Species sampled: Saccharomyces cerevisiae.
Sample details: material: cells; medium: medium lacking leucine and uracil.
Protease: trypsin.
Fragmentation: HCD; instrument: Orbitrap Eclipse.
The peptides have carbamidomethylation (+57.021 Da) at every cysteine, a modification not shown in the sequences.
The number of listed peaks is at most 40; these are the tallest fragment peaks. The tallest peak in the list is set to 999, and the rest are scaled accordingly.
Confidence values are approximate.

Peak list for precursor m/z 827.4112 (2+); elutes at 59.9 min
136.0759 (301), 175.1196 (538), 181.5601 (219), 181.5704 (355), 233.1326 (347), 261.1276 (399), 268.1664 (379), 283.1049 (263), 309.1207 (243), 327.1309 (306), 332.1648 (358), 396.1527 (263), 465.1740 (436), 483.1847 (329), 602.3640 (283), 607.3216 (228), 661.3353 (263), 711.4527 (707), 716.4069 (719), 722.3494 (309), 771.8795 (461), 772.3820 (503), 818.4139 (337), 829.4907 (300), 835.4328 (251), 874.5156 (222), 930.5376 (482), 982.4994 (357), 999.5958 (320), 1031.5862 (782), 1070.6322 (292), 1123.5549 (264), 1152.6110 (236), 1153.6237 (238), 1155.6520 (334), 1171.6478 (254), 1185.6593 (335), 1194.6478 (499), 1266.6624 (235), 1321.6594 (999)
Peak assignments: y1+ = 175.1196 | y4+ = 607.3216 | y5+ = 722.3494 | y6+ = 835.4328 | y7+ = 982.4994 | y8+ = 1152.6110 | y8+ isotope = 1153.6237 | y9+ = 1266.6624
Peptide call: VCQNK[+42.0106]FIDFK[+42.0106]DR (90%)
Modified residues: acetylation on K5 and acetylation on K10
Formula: C73H112N20O22S
Mass error: +5.9 ppm
Share of listed intensity explained: 16%
Bond coverage: 7 of 11
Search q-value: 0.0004
From protein: Nuclear polyadenylated RNA-binding protein 4 (HRP1, Q99383)
Observed mass: 1652.808 Da
Order not fixed by the main ion series: V1-Q3, F9-D11